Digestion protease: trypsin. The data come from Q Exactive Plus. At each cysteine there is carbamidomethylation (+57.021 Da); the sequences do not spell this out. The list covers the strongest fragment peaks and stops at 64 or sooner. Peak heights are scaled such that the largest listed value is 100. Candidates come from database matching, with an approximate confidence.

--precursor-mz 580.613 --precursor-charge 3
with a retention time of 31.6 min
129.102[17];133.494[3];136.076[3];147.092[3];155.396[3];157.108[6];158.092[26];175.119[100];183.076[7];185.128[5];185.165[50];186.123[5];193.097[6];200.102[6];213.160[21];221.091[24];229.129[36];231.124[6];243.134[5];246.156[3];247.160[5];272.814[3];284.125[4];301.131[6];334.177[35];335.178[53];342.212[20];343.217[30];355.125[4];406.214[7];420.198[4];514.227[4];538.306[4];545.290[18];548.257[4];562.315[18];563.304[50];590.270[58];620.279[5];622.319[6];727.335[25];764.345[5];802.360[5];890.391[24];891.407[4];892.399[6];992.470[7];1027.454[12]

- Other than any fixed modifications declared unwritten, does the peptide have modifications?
  No reportable modification.

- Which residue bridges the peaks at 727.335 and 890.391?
  The interval measures 163.056 and matches tyrosine (Y), residue mass 163.063.

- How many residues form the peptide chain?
  A total of 15 residues.

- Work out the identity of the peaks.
  175.119 y1 | 590.270 y5 | 185.165 a2 | 229.129 y2-NH3 | 158.092 y1-NH3 | 727.335 y6 | 890.391 y7 | 213.160 b2 | 1027.454 y8 | 301.131 internal-HY | 157.108 y1-H2O | 243.134 internal-LE | 764.345 y13²⁺ | 514.227 y8²⁺ | 246.156 y2 | 136.076 immonium Y

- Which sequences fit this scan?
  VLEAGDKHYHPSCAR
Certainty: high, 99%

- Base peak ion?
  The annotation at m/z 175.119 is y1, which stands for the last residue (R), charge 1+.

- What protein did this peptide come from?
  Actin-binding LIM protein 1 (Ablim1, Q8K4G5), residues 296 to 310 (shared; other genes: 1).

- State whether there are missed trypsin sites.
  After K7; 1 in total.